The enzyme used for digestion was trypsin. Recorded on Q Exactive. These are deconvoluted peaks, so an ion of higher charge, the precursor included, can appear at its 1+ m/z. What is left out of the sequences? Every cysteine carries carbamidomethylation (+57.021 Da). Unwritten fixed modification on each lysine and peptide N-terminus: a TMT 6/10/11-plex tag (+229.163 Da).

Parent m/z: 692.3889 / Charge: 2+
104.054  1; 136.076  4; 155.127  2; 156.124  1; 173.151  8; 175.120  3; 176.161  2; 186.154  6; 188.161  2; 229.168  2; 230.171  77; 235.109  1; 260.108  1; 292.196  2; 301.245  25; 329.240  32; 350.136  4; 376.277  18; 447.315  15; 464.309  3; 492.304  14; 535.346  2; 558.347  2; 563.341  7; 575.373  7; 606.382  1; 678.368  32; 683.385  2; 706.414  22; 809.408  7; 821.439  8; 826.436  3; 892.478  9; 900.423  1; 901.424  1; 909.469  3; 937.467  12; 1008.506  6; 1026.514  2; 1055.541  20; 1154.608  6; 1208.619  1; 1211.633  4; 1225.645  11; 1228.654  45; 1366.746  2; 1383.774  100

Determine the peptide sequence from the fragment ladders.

Precursor at m/z 692.3889 and 2+, hence neutral mass 1382.763 Da.

Start at 19.018 (water plus a proton) and follow the y series from the C-terminus:
y1 376.277: +357.259 = K(+229.16)
y2 447.315: +71.038 = A
y3 575.373: +128.058 = Q
y4 706.414: +131.041 = M
y5 821.439: +115.025 = D
y6 892.478: +71.039 = A
y7 1055.541: +163.063 = Y
MH+ exceeds the last y ion by 328.23, corresponding to V with the terminal +229.16

b series (read from the N-terminus; start 1.007, a proton):
b1 329.240: +328.233 = V with the terminal +229.16
b2 492.304: +163.064 = Y
b3 563.341: +71.037 = A
b4 678.368: +115.027 = D
b5 809.408: +131.040 = M
b6 937.467: +128.059 = Q
b7 1008.506: +71.039 = A
Difference between MH+ less water and the last b ion: 357.25 = K(+229.16)

Sequence matched: VYADMQAK (theoretical mass 1382.763 Da).

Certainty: very strong, 99%
Ions assigned:
- 104.054: imm(M)
- 136.076: imm(Y)
- 230.171: intact tag
- 235.109: YA internal
- 260.108: MQ internal
- 301.245: a(1)
- 329.240: b(1)
- 350.136: YAD internal
- 376.277: y(1)
- 447.315: y(2)
- 464.309: a(2)
- 492.304: b(2)
- 535.346: a(3)
- 558.347: y(3)-17
- 563.341: b(3)
- 575.373: y(3)
- 678.368: b(4)
- 683.385: prec-18^2
- 706.414: y(4)
- 809.408: b(5)
- 821.439: y(5)
- 892.478: y(6)
- 909.469: a(6)
- 937.467: b(6)
- 1008.506: b(7)
- 1055.541: y(7)
- 1383.774: prec